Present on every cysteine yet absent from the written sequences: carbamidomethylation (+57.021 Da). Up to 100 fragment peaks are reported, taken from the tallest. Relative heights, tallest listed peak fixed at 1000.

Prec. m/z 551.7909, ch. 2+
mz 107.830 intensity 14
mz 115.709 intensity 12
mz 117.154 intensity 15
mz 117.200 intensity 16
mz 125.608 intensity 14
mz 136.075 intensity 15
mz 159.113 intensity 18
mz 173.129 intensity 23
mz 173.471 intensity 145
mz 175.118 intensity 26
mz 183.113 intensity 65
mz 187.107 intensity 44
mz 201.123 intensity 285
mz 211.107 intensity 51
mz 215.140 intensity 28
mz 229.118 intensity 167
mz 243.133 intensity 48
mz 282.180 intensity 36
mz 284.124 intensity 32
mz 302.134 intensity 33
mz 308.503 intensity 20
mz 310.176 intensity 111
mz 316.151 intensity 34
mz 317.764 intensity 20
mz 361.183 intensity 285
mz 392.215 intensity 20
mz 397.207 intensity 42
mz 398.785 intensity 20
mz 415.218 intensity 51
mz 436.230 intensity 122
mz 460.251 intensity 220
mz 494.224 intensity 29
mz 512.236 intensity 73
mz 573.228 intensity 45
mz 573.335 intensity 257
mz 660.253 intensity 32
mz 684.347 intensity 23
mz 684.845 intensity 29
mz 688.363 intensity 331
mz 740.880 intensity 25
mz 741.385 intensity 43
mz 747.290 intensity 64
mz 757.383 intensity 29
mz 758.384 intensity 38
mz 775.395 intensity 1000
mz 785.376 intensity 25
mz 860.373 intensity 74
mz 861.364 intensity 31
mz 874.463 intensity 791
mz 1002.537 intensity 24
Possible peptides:
1. EVVSDLVGER (prob. 0.99)
Calculated mass: 1101.5666 Da
Mass error: +0.6 ppm
Matched intensity: 78%
Precursor neutral mass: 1101.567 Da
Explained peaks: 159.113: internal-VS-CO, 175.118: y1, 187.107: internal-VS, 201.123: a2, 211.107: b2-H2O, 229.118: b2, 284.124: internal-VSD-H2O, 302.134: internal-VSD, 310.176: b3-H2O, 316.151: internal-SDL, 361.183: y3, 397.207: b4-H2O, 415.218: b4, 460.251: y4, 512.236: b5-H2O, 573.335: y5, 688.363: y6, 757.383: y7-H2O, 775.395: y7, 874.463: y8

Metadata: Taxon: Schizosaccharomyces japonicus. Experimental condition: material: vegetative cells; genotype: Pab2-TurboID fusion; treatment: bait: Pab2-TurboID proximity labeling; extract: streptavidin enrichment of biotinylated proteins. Protease: trypsin. Peptides were fragmented with HCD and the spectra were recorded on Orbitrap Fusion.